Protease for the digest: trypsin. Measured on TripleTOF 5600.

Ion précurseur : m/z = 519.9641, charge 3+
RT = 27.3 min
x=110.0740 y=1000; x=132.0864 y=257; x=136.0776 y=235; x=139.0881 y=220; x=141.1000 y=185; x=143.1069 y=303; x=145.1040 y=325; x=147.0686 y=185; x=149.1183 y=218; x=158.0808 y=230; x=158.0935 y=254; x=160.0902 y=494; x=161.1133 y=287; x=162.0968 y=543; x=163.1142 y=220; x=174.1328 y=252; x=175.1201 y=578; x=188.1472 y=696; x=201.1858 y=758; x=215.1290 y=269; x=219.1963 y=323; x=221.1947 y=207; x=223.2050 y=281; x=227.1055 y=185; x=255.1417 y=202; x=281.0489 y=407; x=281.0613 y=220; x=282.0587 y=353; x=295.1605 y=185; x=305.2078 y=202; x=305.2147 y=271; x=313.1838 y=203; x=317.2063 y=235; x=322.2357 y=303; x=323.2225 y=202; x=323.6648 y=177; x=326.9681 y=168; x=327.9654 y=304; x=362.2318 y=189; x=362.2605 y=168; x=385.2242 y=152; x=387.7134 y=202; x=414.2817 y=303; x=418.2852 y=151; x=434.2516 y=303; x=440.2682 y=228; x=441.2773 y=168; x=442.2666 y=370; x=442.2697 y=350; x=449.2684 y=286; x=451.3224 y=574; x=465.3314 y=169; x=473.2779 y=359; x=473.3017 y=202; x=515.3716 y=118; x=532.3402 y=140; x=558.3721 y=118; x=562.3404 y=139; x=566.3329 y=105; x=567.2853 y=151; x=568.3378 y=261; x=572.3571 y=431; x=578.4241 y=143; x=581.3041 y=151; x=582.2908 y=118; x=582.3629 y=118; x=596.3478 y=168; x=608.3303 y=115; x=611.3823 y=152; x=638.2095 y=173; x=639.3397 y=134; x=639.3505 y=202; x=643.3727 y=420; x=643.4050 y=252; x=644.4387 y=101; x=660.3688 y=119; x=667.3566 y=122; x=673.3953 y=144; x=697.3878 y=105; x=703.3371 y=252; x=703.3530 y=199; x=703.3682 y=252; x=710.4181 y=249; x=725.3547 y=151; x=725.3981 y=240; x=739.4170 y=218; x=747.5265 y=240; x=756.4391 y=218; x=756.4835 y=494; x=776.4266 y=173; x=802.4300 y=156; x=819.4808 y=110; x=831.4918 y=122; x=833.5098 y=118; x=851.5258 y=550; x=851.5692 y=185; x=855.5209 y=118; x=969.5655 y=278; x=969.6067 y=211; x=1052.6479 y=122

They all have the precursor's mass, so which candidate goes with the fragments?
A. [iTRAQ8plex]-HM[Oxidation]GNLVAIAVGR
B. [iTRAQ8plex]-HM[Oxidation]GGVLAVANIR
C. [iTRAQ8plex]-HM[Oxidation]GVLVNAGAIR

Best fit: B

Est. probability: 99%
Annotated peaks:
Imm-H 110.0740
y(1) 175.1201
y(7) 756.4835
y(5) 572.3571
y(4) 473.2779
b(1) 442.2697
a(1) 414.2817
y(10) 969.5655
intact tag 305.2147
y(1)-NH3 158.0935
b(4)-CH4SO 639.3505
b(4) 703.3530
b(2)++ 295.1605
b(3)++ 323.6648
b(5) 802.4300
y(3)-NH3 385.2242